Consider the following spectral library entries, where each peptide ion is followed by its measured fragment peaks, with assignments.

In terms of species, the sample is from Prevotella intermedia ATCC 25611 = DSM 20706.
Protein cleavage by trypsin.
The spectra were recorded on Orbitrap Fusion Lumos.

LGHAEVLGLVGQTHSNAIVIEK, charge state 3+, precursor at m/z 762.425
110.071 (I=100)(imm(H)) 120.080 (I=39) 129.102 (I=79)(y1-18) 130.086 (I=30)(y1-17) 136.075 (I=31) 147.113 (I=63)(y1) 171.113 (I=13)(b2) 175.119 (I=21) 178.241 (I=14) 195.088 (I=19)(int GH)
201.123 (I=17)(int EV-28) 209.103 (I=19)(int HA) 215.139 (I=13) 229.118 (I=15)(int EV) 240.135 (I=24) 258.145 (I=49)(y2-18) 270.108 (I=17) 276.155 (I=48)(y2) 290.161 (I=14)(b3-18) 308.172 (I=85)(b3)
341.193 (I=37) 345.213 (I=13) 351.214 (I=15)(a4) 379.209 (I=37)(b4) 389.240 (I=43)(y3) 437.214 (I=13)(int HAEV) 488.308 (I=24)(y4) 505.788 (I=14)(y9^2) 508.252 (I=42)(b5) 560.316 (I=14)
579.326 (I=14)(b12-17^2) 607.321 (I=52)(b6) 698.381 (I=15)(y13^2) 705.724 (I=22)(y20^3) 720.405 (I=37)(b7) 725.065 (I=13) 747.343 (I=17) 756.760 (I=13) 758.391 (I=13) 777.426 (I=32)(b8)
783.440 (I=16)(y15^2) 783.936 (I=18)(y15^2 isotope) 786.472 (I=13)(y7) 807.425 (I=13)(b16^2) 809.394 (I=14) 814.433 (I=14) 839.981 (I=20)(y16^2) 842.944 (I=45)(b17^2) 873.505 (I=29)(y8) 890.509 (I=31)(b9)
899.480 (I=20)(b18^2) 899.985 (I=32)(b18^2 isotope) 908.459 (I=22) 930.503 (I=20) 949.019 (I=17)(b19^2) 989.566 (I=19) 990.054 (I=19) 1007.529 (I=12) 1010.564 (I=27)(y9) 1078.566 (I=19)
1111.611 (I=15)(y10) 1177.633 (I=15) 1185.675 (I=76) 1296.689 (I=41)(y12)
Match probability: 99%

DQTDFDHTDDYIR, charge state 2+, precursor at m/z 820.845
101.071 (I=9)(imm(Q)) 110.071 (I=37)(imm(H)) 120.080 (I=17)(imm(F)) 129.066 (I=6) 129.102 (I=48) 130.086 (I=13) 133.061 (I=48) 136.075 (I=34)(imm(Y)) 147.113 (I=21) 171.076 (I=6)
175.119 (I=64)(y1) 185.165 (I=6) 187.107 (I=6) 201.124 (I=7) 216.098 (I=8)(a2) 217.082 (I=7)(int TD) 226.082 (I=12)(b2-18) 226.118 (I=6) 227.066 (I=21)(b2-17) 229.118 (I=6)
244.093 (I=78)(b2) 288.203 (I=9)(y2) 327.130 (I=12)(b3-18) 345.140 (I=12)(b3) 400.162 (I=7)(int FDH) 425.131 (I=6) 443.143 (I=6)(b4-17) 451.211 (I=12)(y7-18^2) 451.267 (I=64)(y3) 460.166 (I=6)(b4)
460.217 (I=19)(y7^2) 469.167 (I=8)(int DHTD) 479.178 (I=10)(int TDFD) 517.732 (I=12)(y8^2) 566.294 (I=41)(y4) 582.261 (I=13)(y9-18^2) 591.265 (I=15)(y9^2) 646.316 (I=6) 648.777 (I=9)(y10^2) 674.312 (I=68)
681.320 (I=22)(y5) 690.298 (I=12)(y11-18^2) 699.303 (I=29)(y11^2) 745.813 (I=12) 754.328 (I=11)(y12-18^2) 754.819 (I=14)(y12-17^2) 781.332 (I=6) 781.833 (I=7) 782.368 (I=75)(y6) 793.383 (I=15)
803.329 (I=8) 811.839 (I=17)(precursor-18^2) 812.340 (I=19)(precursor-18^2 isotope) 902.421 (I=7) 919.427 (I=100)(y7) 986.482 (I=9) 1034.454 (I=47)(y8) 1054.500 (I=6) 1075.396 (I=6)(b9) 1181.523 (I=34)(y9)
1190.424 (I=13)(b10) 1296.549 (I=35)(y10) 1379.594 (I=9)(y11-18) 1397.600 (I=37)(y11)
Match probability: 99%